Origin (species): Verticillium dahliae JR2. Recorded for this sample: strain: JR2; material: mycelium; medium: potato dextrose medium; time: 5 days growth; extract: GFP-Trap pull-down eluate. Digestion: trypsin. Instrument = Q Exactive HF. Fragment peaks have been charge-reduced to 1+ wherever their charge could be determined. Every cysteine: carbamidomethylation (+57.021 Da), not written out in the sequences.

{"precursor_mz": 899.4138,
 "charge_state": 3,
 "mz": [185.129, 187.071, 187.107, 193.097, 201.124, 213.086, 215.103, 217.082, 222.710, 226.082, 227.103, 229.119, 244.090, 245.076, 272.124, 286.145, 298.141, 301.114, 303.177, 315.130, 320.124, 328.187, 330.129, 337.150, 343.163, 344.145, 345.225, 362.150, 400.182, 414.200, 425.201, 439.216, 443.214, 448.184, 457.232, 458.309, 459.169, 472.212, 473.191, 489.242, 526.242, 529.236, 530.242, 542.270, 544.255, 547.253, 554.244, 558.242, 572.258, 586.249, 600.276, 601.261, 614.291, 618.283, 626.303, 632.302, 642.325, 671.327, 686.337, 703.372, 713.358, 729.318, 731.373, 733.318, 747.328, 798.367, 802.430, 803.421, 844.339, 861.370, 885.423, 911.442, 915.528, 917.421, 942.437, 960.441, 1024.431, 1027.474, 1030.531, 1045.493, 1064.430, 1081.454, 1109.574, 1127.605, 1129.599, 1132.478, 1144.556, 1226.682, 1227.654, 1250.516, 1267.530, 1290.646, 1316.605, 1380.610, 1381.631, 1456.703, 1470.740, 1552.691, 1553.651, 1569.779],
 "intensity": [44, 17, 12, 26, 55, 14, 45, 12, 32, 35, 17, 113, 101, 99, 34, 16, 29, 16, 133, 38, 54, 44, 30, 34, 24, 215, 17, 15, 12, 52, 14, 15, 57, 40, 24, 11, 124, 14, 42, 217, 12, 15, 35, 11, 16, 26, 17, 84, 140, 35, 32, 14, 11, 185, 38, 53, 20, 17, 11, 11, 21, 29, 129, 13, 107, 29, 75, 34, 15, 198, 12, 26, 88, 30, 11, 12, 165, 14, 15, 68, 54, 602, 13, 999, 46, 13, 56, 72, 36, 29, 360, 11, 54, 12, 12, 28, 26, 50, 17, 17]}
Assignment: AIFGDQVADQVGDIWGYNEEGEQR
Match confidence: 99%
PTMs: none
Formula: C117H170N32O42
Theoretical neutral mass: 2695.2150 Da
Bonds covered: 14 of 23
Protein's organism: Verticillium dahliae
Precursor neutral mass: 2695.220 Da
Order taken from the database: A1-I2, F3-Q6, A8-Q10, G12-D13, G21-E22, Q23-R24
Assignments:
b2	185.129
internal AD	187.071
internal DI-CO	201.124
internal DI	229.119
internal DQ	244.090
internal VGD	272.124
internal GDQ	301.114
y2	303.177
internal ADQ	315.130
internal FGD	320.124
internal DQV	343.163
internal GDQV	400.182
internal DQVA	414.200
internal FGDQ	448.184
y4-NH3	472.212
y4	489.242
y5-H2O	600.276
y5-NH3	601.261
b6-H2O	614.291
y5	618.283
b6	632.302
a7	703.372
b7-H2O	713.358
y6-H2O	729.318
b7	731.373
y6	747.328
y7-NH3	844.339
y7	861.370
y8	1024.431
b10-H2O	1027.474
b10	1045.493
y9-NH3	1064.430
y9	1081.454
b11	1144.556
y10-NH3	1250.516
y10	1267.530
b13	1316.605
y11	1380.610